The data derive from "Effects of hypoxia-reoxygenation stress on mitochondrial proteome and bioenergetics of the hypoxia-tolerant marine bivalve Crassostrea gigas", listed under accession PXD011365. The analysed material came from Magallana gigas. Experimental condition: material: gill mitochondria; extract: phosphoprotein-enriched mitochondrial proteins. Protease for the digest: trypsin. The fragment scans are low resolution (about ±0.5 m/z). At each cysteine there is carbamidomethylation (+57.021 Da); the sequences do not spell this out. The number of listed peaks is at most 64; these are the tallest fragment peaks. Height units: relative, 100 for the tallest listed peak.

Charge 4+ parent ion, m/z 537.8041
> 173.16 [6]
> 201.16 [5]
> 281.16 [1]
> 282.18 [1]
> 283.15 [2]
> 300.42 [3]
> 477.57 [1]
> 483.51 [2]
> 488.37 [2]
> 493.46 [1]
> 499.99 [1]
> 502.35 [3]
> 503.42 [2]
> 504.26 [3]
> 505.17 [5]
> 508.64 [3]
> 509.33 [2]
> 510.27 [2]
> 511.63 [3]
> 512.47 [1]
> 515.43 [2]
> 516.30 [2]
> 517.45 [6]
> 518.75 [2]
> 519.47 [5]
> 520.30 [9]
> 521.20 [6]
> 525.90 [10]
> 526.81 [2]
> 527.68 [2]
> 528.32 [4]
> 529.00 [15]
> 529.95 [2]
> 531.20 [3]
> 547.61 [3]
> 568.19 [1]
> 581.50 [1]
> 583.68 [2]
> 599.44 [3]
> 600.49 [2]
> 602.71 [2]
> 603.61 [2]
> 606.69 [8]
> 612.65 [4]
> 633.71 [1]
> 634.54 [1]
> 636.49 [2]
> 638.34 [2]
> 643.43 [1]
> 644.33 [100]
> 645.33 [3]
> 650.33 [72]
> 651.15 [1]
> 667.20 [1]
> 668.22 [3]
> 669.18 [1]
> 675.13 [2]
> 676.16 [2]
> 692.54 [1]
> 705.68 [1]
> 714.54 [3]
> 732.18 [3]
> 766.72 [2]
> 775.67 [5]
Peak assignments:
mz,ion
502.35,y4
599.44,y5 +P
644.33,y17-H2O 3+
173.16,a2
606.69,y16-H2O 3+ or y16-NH3 3+
650.33,b12 2+ or y17 3+
Putative IDs:
#1 SIISAVEKDKDLYSPTLLR (99%)
PTMs: none | Calculated monoisotopic mass: 2147.1838 Da | Precursor error: +1.6 ppm | Intensity explained: 54% | Bond coverage: 2 of 18 | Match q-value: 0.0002 | Protein's organism: Magallana gigas | Neutral mass: 2147.187 Da | Stretches of unproven order: S1-S14, T16-R19